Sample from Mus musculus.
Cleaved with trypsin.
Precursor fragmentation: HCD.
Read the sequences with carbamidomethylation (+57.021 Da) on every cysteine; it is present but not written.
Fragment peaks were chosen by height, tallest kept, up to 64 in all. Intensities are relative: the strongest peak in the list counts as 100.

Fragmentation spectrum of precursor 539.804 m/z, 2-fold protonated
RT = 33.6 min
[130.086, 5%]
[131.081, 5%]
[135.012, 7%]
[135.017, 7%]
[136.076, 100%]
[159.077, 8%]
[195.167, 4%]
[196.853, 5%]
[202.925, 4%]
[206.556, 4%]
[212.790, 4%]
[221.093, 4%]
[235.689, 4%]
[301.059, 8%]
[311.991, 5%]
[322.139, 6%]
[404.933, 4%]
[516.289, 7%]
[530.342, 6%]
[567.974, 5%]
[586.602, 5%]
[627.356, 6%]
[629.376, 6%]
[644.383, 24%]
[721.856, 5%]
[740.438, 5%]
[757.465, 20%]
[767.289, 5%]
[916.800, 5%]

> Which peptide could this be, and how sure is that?
1. TGYLNLRNK, 0.99

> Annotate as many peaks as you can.
130.086: y1-NH3 | 131.081: a2 | 136.076: imm Y | 159.077: b2 | 221.093: internal GY | 322.139: b3 | 530.342: y4 | 627.356: y5-NH3 | 644.383: y5 | 740.438: y6-NH3 | 757.465: y6